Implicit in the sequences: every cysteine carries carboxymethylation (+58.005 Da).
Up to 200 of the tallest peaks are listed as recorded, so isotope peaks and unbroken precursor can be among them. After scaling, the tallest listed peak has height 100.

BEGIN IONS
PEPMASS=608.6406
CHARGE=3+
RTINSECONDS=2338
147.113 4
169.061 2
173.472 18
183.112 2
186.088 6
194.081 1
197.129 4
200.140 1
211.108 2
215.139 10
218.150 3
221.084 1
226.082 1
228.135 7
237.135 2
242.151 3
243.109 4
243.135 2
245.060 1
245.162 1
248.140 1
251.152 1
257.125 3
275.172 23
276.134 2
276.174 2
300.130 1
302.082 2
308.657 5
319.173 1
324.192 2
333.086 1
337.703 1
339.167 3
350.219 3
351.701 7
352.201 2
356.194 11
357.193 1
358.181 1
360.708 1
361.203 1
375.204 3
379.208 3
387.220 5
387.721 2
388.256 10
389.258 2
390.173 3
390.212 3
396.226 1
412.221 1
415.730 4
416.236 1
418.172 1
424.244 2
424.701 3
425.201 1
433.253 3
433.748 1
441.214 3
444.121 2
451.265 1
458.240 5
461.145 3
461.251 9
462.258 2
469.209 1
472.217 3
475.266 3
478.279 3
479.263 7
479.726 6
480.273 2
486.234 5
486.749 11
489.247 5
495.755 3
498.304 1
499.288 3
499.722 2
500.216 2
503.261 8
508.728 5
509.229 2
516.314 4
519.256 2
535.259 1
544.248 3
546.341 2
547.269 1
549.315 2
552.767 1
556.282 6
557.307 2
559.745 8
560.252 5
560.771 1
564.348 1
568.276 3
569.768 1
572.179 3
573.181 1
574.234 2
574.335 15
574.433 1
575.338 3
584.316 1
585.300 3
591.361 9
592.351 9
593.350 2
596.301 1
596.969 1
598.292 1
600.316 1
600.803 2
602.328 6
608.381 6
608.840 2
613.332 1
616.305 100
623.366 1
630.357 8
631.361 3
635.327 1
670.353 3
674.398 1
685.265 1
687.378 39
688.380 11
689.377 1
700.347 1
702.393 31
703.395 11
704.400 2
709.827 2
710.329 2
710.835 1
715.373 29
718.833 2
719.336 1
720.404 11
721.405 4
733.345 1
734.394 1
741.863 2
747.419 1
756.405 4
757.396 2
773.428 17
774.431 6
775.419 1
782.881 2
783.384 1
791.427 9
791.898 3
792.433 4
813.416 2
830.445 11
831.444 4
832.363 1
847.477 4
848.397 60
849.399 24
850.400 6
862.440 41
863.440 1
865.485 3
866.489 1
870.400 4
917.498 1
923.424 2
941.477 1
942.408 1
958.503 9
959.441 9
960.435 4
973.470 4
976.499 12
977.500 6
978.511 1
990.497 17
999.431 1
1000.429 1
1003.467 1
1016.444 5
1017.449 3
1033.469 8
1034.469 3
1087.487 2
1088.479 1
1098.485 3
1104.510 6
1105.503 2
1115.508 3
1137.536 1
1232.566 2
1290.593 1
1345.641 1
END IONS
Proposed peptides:
1. EIVHIQAGQCGNQIGAK [50%]
2. EIVHLQAGQCGNQIGAK [50%]
These differ only by I and L, which have the same mass.
Fragment matches under the best match: y1 147.113 | y2 218.150 | y3 275.172 | y4 388.256 | y5 516.314 | y6 630.357 | y7 687.378 | y8 848.397 | y8 2+ 424.701 | y10 1033.469 | y11 1104.510 | y12 1232.566 | y14 2+ 741.863 | b2 243.135 | b4 479.263 | b5 592.351 | b6 720.404 | b6 2+ 360.708 | b7 2+ 396.226 | b10 1137.536 | b13 2+ 718.833 | y2-H2O 200.140 | y5-NH3 499.288 | y6-NH3 613.332 | y7-NH3 670.353 | y10-NH3 1016.444 | y10-NH3 2+ 508.728 | y11-NH3 1087.487 | y11-NH3 2+ 544.248 | y14-NH3 2+ 733.345 | y15-NH3 2+ 782.881 | b3-H2O 324.192 | b4-H2O 461.251 | b5-H2O 574.335 | b6-H2O 702.393 | b6-H2O 2+ 351.701 | b7-H2O 773.428 | b7-H2O 2+ 387.220 | b8-H2O 830.445 | b8-H2O 2+ 415.730 | b9-H2O 958.503 | b12-H2O 1290.593 | b13-H2O 2+ 709.827 | a2 215.139 | a4 451.265 | a5 564.348 | internal GQ 186.088 | internal VH 237.135 | internal IQ 242.151 | internal NQ 243.109 | internal HI 251.152 | internal QAG 257.125 | internal GNQ 300.130 | internal CGN 333.086 | internal IVH 350.219 | internal HIQ 379.208 | internal QCGN 461.145 | internal VHIQ 478.279 | y3 isotope 276.174 | b6-H2O 2+ isotope 352.201 | b7-H2O 2+ isotope 387.721 | y4 isotope 389.258 | y8 2+ isotope 425.201 | b4-H2O isotope 462.258 | y10-NH3 2+ isotope 509.229 | b5-H2O isotope 575.338 | b5 isotope 593.350 | y6 isotope 631.361 | y7 isotope 688.380 | y7 2nd isotope 689.377 | b6-H2O isotope 703.395 | b6-H2O 2nd isotope 704.400 | b13-H2O 2+ isotope 710.329 | b13-H2O 2+ 2nd isotope 710.835 | b13 2+ isotope 719.336 | b6 isotope 721.405 | b7-H2O isotope 774.431 | y15-NH3 2+ isotope 783.384 | b8-H2O isotope 831.444 | y8 isotope 849.399 | y8 2nd isotope 850.400 | y10-NH3 isotope 1017.449 | y10 isotope 1034.469
Likely also present: LNQFVPEAGSR, charge 2, m/z 609.32; its peaks: b2 228.135 | y3 319.173 | b3 356.194 | y4 390.212 | b4 503.261 | y5 519.256 | b5 602.328 | y6 616.305 | y7 715.373 | y8 862.440 | y9 990.497

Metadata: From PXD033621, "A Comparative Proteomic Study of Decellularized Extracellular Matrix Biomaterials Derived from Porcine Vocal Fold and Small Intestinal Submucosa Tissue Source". Sampled organism(s): Sus scrofa. Experimental condition: material: vocal fold; treatment: native (not decellularized). The digesting enzyme was trypsin. Which instrument? Orbitrap Fusion.